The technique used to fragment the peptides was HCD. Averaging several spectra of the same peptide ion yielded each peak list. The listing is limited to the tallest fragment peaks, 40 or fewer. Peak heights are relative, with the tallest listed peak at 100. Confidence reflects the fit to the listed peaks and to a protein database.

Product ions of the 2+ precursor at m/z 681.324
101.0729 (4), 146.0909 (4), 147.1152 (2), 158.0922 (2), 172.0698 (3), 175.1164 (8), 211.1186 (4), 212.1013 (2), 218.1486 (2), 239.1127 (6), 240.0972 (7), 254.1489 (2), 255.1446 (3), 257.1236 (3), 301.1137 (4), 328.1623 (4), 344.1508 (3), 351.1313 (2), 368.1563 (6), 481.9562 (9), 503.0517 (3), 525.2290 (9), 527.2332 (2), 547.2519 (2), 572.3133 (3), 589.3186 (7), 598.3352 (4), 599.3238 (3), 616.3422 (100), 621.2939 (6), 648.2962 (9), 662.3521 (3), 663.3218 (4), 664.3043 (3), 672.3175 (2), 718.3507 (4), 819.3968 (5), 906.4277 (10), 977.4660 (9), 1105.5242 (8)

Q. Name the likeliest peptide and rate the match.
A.
  QQQASTTSNSGPR (very high)

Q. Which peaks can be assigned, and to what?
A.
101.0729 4 a1
146.0909 4 ?
147.1152 2 ?
158.0922 2 y1-NH3
172.0698 3 ?
175.1164 8 y1
211.1186 4 ?
212.1013 2 ?
218.1486 2 ?
239.1127 6 b2-H2O
240.0972 7 b2-NH3
254.1489 2 ?
255.1446 3 y2-NH3
257.1236 3 b2
301.1137 4 ?
328.1623 4 QQA internal
344.1508 3 ?
351.1313 2 ?
368.1563 6 b3-NH3
481.9562 9 ?
503.0517 3 ?
525.2290 9 ?
527.2332 2 ?
547.2519 2 ?
572.3133 3 ?
589.3186 7 ?
598.3352 4 ?
599.3238 3 ?
616.3422 100 ?
621.2939 6 ?
648.2962 9 ?
662.3521 3 ?
663.3218 4 ?
664.3043 3 ?
672.3175 2 p-H2O++
718.3507 4 y7
819.3968 5 y8
906.4277 10 y9
977.4660 9 y10
1105.5242 8 y11